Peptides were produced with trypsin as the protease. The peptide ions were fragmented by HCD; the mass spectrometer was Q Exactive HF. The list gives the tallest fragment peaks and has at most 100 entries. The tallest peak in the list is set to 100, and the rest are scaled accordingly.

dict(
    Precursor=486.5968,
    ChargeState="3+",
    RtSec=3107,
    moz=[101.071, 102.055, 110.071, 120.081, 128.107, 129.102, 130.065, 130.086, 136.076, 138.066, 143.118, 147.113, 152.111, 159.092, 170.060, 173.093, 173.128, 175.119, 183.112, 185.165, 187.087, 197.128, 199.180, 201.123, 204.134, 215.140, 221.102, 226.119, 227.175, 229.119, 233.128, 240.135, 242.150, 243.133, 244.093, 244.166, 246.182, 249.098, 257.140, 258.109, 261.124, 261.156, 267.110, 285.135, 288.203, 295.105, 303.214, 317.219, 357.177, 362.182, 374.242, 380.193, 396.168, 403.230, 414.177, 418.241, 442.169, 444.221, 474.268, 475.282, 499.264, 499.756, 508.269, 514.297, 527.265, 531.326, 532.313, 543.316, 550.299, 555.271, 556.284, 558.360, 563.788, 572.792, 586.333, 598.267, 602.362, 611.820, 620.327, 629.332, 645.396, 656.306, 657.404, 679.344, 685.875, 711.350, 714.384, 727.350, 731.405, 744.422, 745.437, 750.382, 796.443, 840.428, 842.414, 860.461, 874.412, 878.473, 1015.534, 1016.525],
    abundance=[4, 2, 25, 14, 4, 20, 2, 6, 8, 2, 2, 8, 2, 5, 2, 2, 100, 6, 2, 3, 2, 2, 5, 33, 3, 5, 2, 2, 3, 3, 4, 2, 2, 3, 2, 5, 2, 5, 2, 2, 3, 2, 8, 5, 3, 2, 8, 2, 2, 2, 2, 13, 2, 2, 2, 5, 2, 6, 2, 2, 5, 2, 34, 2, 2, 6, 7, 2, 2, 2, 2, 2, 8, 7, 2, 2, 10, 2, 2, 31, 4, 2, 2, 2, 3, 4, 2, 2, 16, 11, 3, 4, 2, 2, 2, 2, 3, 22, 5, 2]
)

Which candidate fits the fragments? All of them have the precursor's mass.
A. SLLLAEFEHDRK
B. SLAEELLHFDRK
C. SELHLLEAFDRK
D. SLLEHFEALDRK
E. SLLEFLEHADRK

It's D: SLLEHFEALDRK. Matched fragment ions of the b and y series: 8 for A, 7 for B, 6 for C, 14 for D and 10 for E.

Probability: 99%
Identified fragments:
147.113,y1
303.214,y2
152.111,y2++
418.241,y3
531.326,y4
602.362,y5
731.405,y6
878.473,y7
1015.534,y8
508.269,y8++
572.792,y9++
629.332,y10++
685.875,y11++
201.123,b2
129.102,y1-H2O
130.086,y1-NH3
514.297,y4-NH3
714.384,y6-NH3
860.461,y7-H2O
499.264,y8-H2O++
499.756,y8-NH3++
563.788,y9-H2O++
620.327,y10-H2O++
183.112,b2-H2O
173.128,a2
199.180,internal LL-CO
215.140,internal LE-CO
227.175,internal LL
229.119,internal LD
243.133,internal LE
249.098,internal EH-H2O
257.140,internal HF-CO
267.110,internal EH
285.135,internal HF
362.182,internal LEH-H2O
380.193,internal LEH
396.168,internal EHF-H2O
414.177,internal EHF
527.265,internal LEHF
102.055,imm. E
110.071,imm. H
120.081,imm. F